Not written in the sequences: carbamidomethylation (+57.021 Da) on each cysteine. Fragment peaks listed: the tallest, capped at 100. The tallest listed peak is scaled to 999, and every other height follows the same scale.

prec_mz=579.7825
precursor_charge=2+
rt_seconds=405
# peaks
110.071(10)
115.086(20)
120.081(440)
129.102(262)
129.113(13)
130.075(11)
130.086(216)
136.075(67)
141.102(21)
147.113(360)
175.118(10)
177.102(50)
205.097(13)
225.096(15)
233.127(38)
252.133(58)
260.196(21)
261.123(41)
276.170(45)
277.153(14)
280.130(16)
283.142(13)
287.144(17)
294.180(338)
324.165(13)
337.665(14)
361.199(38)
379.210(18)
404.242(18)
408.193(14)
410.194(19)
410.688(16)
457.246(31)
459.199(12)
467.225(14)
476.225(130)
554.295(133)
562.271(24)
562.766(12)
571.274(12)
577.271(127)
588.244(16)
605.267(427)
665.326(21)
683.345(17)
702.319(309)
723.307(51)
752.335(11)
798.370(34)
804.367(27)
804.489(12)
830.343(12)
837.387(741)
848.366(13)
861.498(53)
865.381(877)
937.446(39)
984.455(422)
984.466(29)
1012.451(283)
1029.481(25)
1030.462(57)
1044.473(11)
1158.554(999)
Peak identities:
147.113 y1
294.180 y2
457.246 y3
554.295 y4
683.345 y5
798.370 y6
205.097 b2
361.199 b3
476.225 b4
605.267 b5
702.319 b6
865.381 b7
1012.451 b8
129.102 y1-H2O
130.086 y1-NH3
276.170 y2-H2O
277.153 y2-NH3
665.326 y5-H2O
937.446 y7-NH3
459.199 b4-NH3
588.244 b5-NH3
848.366 b7-NH3
177.102 a2
577.271 a5
837.387 a7
984.455 a8
571.274 parent-NH3^2
1158.554 parent
233.127 internal-PY-CO
261.123 internal-PY
408.193 internal-PYF
120.081 immonium F
129.113 immonium R
136.075 immonium Y
Likeliest peptide: GFRDEPYFK
Confidence in the match: 99%
Intensity explained: 91%
Order not shown by the fragments: G1-F2

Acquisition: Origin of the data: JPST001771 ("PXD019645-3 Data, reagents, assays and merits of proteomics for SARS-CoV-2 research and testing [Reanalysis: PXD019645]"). Sample details: material: cells. Proteins were proteolysed with trypsin. These spectra were measured on Orbitrap Fusion Lumos.